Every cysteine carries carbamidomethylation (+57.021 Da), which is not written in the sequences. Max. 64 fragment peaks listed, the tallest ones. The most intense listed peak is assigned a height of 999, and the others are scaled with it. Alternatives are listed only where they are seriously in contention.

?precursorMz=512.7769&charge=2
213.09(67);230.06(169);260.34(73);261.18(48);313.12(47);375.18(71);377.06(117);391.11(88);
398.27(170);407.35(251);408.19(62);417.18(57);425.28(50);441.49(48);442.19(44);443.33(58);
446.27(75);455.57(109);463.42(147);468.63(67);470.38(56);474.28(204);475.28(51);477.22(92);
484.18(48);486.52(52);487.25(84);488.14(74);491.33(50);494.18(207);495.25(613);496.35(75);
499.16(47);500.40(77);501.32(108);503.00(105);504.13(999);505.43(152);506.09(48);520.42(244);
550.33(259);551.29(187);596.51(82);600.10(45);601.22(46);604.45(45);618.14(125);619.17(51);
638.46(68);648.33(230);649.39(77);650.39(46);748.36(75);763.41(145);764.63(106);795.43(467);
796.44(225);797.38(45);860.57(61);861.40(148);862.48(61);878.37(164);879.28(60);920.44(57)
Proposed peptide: DNFQLFLK
Estimated confidence: high, 99%
Mods: none
Chemical formula: C49H73N11O13
Monoisotopic mass: 1023.5389 Da
Precursor mass error: +0.3 ppm
Bond coverage: 5 of 7
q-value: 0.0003
From protein: Pullulanase (KP509_33G061600, A0A8T2QRH3)
Species: Ceratopteris richardii
Observed mass: 1023.539 Da
Identified fragments:
  213.09 b2-NH3
  230.06 b2
  377.06 b3
  398.27 y6 2+
  407.35 y3
  408.19 y3 isotope
  477.22 a4
  504.13 precursor-H2O 2+
  520.42 y4
  601.22 b5-NH3
  618.14 b5
  619.17 b5 isotope
  648.33 y5
  649.39 y5 isotope
  748.36 b6-NH3
  795.43 y6
  796.44 y6 isotope
  861.40 b7-NH3
  862.48 b7-NH3 isotope
  878.37 b7
  879.28 b7 isotope

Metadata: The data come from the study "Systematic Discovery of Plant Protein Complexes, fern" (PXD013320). The biological material was derived from Ceratopteris richardii. Sample conditions: run type: fraction series; material: frond extract; extract: native extract, size exclusion chromatography. The protease here was trypsin. MS/MS acquired on Orbitrap Fusion. The fragment scans are low resolution (about ±0.5 m/z).